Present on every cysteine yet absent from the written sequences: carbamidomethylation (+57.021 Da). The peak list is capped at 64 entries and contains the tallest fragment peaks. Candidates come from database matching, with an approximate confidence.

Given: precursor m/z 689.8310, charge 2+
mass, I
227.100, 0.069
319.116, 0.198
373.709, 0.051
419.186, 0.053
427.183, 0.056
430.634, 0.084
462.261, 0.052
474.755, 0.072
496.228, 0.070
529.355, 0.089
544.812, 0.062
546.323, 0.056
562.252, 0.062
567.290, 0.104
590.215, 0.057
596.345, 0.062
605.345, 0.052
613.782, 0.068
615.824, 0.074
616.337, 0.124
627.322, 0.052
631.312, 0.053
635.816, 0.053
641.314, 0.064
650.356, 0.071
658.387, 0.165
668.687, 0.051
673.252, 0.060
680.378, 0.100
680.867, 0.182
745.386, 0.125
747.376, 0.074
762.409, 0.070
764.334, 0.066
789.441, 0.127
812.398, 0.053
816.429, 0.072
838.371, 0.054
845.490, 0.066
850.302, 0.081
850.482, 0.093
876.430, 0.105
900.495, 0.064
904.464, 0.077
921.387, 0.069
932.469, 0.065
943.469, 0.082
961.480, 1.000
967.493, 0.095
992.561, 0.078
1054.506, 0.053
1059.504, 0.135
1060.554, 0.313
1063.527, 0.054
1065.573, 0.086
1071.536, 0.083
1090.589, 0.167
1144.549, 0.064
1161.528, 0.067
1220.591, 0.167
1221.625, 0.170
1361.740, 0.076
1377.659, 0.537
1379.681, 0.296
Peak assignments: y5 = 529.36, y6 = 658.39, y7 = 789.44, y8 = 904.46, y9 = 961.48, y10 = 1060.55, y11 = 1220.59, b6 = 590.22, b8 = 850.30, y9-H2O = 943.47
Interpretation: TGCVGDMEALGIR
Conf.: secure
PTMs: only the fixed ones
Chemical formula: C55H95N17O20S2
Theoretical neutral mass: 1377.6381 Da
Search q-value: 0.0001
Measured neutral mass: 1377.647 Da
Residues whose order the peaks leave open: T1-G2, A9-R13

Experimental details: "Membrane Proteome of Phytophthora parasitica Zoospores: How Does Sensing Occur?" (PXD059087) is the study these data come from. Organism: Phytophthora nicotianae. Sample details: material: zoospore flagella membrane fraction; time: zoospore stage; medium: V8 liquid medium, then 2% water agar for 7 days, zoospores released in water; extract: membrane-enriched (Mem-PER), SDS-PAGE gel band in-gel tryptic digest. For digestion, trypsin was used. Acquisition instrument: timsTOF Pro.